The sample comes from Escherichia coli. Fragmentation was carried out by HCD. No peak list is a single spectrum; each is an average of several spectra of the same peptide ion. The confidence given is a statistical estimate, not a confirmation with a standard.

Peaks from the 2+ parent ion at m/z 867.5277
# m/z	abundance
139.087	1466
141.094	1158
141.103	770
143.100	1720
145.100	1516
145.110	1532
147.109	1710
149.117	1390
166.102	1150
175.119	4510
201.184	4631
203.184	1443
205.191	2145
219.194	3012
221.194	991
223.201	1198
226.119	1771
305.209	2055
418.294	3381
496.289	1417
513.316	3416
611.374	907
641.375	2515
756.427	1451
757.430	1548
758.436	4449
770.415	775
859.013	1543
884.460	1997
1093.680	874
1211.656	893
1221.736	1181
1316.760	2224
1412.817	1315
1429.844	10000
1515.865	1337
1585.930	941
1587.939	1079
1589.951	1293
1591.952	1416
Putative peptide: [iTRAQ8plex]-LK[iTRAQ8plex]NEQPQIR
Probability correct: 99%
Mods: an iTRAQ 8-plex tag on the N-terminus and an iTRAQ 8-plex tag on K2
Source protein: Intermembrane phospholipid transport system binding protein MlaC (mlaC, P0ADV7)
Residues: 42-50
Protein's organism: Escherichia coli
Fragment matches:
175.119	y1
226.119	int(QP)
305.209	cleaved tag
418.294	b1
496.289	y4-NH3
513.316	y4
611.374	b5 2+
641.375	y5
770.415	y6
859.013	p-NH3 2+
884.460	y7
1093.680	b4
1221.736	b5
1316.760	y8
1429.844	b7-NH3